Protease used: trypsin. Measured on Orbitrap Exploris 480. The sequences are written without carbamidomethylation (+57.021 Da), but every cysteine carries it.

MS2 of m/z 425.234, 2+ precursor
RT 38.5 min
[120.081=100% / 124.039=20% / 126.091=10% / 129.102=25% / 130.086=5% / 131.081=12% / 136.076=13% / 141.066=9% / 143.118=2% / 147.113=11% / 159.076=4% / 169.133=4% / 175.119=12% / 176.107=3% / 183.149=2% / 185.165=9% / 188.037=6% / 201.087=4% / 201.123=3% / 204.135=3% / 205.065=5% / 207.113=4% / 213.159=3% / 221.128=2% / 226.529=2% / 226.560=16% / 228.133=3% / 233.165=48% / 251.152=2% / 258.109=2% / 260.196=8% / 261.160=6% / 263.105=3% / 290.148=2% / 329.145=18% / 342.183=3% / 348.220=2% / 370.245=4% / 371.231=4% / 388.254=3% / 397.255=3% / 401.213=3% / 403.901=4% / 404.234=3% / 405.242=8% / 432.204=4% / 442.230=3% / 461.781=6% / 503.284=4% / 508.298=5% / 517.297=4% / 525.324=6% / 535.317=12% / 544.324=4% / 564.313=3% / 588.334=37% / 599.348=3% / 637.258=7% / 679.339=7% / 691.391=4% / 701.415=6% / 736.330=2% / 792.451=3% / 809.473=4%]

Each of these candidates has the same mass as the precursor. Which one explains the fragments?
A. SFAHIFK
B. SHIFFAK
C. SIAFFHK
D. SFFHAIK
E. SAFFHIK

Answer: E
Count of matched b and y ions: 2 for A, 1 for B, 2 for C, 2 for D and 6 for E.

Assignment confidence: 99%
What each peak is:
m/z 120.081: imm F
m/z 129.102: y1-18
m/z 130.086: y1-17
m/z 131.081: a2
m/z 141.066: b2-18
m/z 147.113: y1
m/z 159.076: b2
m/z 260.196: y2
m/z 397.255: y3
m/z 432.204: FFH internal
m/z 544.324: y4
m/z 691.391: y5